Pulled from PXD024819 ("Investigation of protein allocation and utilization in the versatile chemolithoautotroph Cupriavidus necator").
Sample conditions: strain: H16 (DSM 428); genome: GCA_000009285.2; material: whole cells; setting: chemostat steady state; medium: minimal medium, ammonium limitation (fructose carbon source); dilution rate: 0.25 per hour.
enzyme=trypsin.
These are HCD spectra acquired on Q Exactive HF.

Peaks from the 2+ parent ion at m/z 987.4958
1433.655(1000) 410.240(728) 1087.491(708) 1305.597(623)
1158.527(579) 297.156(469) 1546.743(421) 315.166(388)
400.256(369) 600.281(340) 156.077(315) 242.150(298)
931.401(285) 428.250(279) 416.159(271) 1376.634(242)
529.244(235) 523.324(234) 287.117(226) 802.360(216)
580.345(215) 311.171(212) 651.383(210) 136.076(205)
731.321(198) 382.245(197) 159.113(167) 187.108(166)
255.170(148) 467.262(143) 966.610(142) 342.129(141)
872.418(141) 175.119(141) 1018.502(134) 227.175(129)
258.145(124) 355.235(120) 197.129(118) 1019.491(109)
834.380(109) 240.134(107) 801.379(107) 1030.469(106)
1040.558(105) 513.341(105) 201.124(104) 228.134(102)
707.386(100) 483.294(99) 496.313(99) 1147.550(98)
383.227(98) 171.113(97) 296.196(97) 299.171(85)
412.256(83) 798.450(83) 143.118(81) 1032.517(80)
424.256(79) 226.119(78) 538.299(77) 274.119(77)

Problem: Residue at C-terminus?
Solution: H, histidine.

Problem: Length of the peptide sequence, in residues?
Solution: 20 residues in total.

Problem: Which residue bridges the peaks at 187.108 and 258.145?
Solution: Subtraction gives 71.037, which matches the residue mass of alanine (A) (71.037).

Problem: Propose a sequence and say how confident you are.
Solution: SVAGLLGAFAGVEAMALEMH
Confidence: near certain

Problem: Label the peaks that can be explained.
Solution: y1 (156.077); y2 (287.117); y3 (416.159); y4 (529.244); y5 (600.281); y6 (731.321); y7 (802.360); y8 (931.401); y9 (1030.469); y10 (1087.491); y11 (1158.527); y12 (1305.597); y13 (1376.634); y14 (1433.655); y15 (1546.743); b2 (187.108); b3 (258.145); b4 (315.166); b5 (428.250); b3-H2O (240.134); b4-H2O (297.156); b5-H2O (410.240); b6-H2O (523.324); b7-H2O (580.345); b8-H2O (651.383); b9-H2O (798.450); a2 (159.113); a5 (400.256); int. VA-CO (143.118); int. VA (171.113); int. LL (227.175); int. VAG (228.134); int. AGL (242.150); int. AMA (274.119); int. AGLL (355.235)

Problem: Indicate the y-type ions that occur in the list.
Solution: y1, y2, y3, y4, y5, y6, y7, y8, y9, y10, y11, y12, y13, y14 and y15.

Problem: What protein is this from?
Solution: Formate dehydrogenase-specific chaperone (torD, Q0K7K6), residues 191 to 210.

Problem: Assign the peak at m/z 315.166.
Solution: It is b4 at m/z 315.166: the first 4 residues (SVAG), charge 1+.